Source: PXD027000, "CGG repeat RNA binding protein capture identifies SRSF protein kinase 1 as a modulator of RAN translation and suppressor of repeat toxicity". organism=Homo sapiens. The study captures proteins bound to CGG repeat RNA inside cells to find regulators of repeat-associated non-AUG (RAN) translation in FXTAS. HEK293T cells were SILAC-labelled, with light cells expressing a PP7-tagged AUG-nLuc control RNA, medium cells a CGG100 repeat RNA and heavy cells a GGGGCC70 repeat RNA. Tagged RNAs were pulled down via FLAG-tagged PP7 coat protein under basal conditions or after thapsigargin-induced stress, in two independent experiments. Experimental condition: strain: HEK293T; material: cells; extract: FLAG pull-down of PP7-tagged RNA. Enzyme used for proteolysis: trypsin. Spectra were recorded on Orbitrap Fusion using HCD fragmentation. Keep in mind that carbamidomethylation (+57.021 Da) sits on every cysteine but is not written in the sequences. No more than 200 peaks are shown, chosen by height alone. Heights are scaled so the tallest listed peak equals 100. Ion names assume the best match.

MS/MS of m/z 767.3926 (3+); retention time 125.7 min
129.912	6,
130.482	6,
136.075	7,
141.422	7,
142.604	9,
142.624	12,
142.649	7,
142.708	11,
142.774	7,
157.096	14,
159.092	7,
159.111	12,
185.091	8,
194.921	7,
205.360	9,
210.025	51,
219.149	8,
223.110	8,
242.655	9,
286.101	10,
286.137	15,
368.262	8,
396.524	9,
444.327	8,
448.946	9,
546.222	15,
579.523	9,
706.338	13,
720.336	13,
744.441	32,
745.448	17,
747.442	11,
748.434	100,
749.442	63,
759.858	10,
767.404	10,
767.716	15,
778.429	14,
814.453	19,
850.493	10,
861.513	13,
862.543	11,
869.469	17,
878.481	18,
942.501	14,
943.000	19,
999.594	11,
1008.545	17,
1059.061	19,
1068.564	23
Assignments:
y(8)+	748.43
y(9)+ +L	861.51
y(16)++	778.43
y(19)++ +EQA	942.50
b(2)+ +SP	185.09
b(3)+ +T	286.14
b(5)+ +ME	546.22
b(14)++	720.34
y(18)-NH3++	869.47
a(2)+	157.10
y(8)+ M+1	749.44
y(19)++ M+1	943.00
Ranking:
#1 SPTMEQAVQTASAHLPAPAAVGR[+10.0083] [good]
Mods: a heavy SILAC label on R23; Elemental formula: C91[13C]6H160N26[15N]4O32S; Theoretical neutral mass: 2299.1618 Da; Mass error: -2.5 ppm; Explained intensity: 39%; Protein match: Protein LSM14 homolog A (LSM14A, Q8ND56); Location: 192-214; Species: Homo sapiens; Measured neutral mass: 2299.156 Da; Order not shown by the fragments: S1-P2, Q6-A7, V8-H14, P16-R23